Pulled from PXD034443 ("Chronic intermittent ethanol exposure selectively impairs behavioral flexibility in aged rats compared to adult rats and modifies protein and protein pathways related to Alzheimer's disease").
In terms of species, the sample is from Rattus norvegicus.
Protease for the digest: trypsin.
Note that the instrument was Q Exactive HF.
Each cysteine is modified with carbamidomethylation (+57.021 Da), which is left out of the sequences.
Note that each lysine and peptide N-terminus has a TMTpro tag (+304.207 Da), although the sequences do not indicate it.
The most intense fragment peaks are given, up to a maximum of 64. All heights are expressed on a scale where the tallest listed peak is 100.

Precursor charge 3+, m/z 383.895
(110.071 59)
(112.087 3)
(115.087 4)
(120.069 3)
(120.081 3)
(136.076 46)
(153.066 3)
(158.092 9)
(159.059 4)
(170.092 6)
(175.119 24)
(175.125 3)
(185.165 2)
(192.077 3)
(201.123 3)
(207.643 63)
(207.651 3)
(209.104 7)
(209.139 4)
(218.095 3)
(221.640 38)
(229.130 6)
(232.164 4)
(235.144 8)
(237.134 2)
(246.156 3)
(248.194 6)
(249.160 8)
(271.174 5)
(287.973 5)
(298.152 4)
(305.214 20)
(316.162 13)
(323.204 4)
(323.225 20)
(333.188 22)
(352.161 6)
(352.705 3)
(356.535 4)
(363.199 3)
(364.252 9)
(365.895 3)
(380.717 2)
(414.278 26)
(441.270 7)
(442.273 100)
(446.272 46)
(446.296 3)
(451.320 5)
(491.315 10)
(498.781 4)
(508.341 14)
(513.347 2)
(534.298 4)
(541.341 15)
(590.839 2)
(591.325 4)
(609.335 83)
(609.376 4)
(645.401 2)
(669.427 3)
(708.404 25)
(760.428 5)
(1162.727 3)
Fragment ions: 175.119 y1 +R, 246.156 y2 +A, 333.188 y3 +S, 446.272 y4 +L, 609.335 y5 +Y, 708.404 y6 +V, 442.273 b1 +H, 221.640 b1++, 541.341 b2 +V, 271.174 b2++, 352.705 b3++ +Y, 158.092 y1-NH3, 229.130 y2-NH3, 316.162 y3-NH3, 591.325 y5-H2O, 414.278 a1, 513.347 a2, 201.123 int. LS, 110.071 imm H, 112.087 imm R-NH3, 136.076 imm Y, 305.214 tag ion
Rank 1: HVYLSAR 0.99
Modifications: only the fixed ones
Chemical formula: C46[13C]7H85N13[15N]2O13
Calculated monoisotopic mass: 1148.6627 Da
Share of listed intensity explained: 68%
Bond coverage: 6 of 6
Organism: Rattus norvegicus